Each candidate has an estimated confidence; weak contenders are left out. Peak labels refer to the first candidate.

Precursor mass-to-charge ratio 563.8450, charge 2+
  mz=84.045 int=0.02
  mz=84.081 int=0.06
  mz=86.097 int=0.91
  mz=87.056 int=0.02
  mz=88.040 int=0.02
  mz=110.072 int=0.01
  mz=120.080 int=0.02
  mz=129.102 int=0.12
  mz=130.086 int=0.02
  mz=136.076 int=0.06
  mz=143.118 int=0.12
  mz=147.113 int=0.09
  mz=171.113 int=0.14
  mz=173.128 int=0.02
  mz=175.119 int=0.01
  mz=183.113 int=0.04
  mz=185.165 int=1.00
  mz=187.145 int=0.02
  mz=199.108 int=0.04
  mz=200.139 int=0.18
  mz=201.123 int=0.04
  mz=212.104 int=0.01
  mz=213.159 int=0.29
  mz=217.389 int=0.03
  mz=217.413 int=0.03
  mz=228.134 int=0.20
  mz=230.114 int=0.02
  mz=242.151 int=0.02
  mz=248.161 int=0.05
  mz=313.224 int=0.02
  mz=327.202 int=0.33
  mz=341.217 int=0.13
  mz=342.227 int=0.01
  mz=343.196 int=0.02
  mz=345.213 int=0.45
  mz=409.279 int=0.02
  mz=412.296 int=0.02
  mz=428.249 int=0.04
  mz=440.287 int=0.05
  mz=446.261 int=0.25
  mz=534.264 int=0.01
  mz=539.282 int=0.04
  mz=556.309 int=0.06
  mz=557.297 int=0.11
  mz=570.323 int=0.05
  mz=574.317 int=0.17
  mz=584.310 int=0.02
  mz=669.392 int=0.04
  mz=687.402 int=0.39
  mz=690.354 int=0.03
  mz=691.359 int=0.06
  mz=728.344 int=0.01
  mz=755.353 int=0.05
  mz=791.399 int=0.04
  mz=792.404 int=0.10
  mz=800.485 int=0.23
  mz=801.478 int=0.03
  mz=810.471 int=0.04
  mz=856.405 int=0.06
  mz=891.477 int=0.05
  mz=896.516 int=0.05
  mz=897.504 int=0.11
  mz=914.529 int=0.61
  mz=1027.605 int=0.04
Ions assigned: 147.11 = y1 +K, 248.16 = y2 +T, 345.21 = y3 +P, 446.26 = y4 +T, 574.32 = y5 +Q, 687.40 = y6 +L, 800.49 = y7 +L, 914.53 = y8 +N, 1027.61 = y9 +I, 213.16 = b2 +VI, 327.20 = b3 +N, 440.29 = b4 +L, 129.10 = y1-H2O, 130.09 = y1-NH3, 428.25 = y4-H2O, 556.31 = y5-H2O, 557.30 = y5-NH3, 669.39 = y6-H2O, 896.52 = y8-H2O, 897.50 = y8-NH3, 185.17 = a2, 171.11 = int TP-CO, 199.11 = int TP, 200.14 = int IN-CO, 212.10 = int QT-H2O, 228.13 = int IN, 230.11 = int QT, 242.15 = int LQ, 341.22 = int INL, 343.20 = int LQT, 84.05 = imm Q-NH3, 84.08 = imm K-NH3, 86.10 = imm L/I, 87.06 = imm N
Assignment: VINLLQTPTK, 0.99
Elemental formula: C51H91N13O15; Monoisotopic mass: 1125.6758 Da; Precursor mass error: -0.3 ppm; Intensity explained: 85%; Protein: Methionine import ATP-binding protein MetN (metN, Q93DA2); Position in protein: 54-63; Species: Streptococcus mutans; Precursor neutral mass: 1125.675 Da; Order not fixed by the main ion series: none

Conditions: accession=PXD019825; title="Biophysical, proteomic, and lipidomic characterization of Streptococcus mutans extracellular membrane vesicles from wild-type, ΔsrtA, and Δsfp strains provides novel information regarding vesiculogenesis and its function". The biological material was derived from Streptococcus mutans serotype C. The peptides result from digestion with trypsin. Recorded on Q Exactive HF.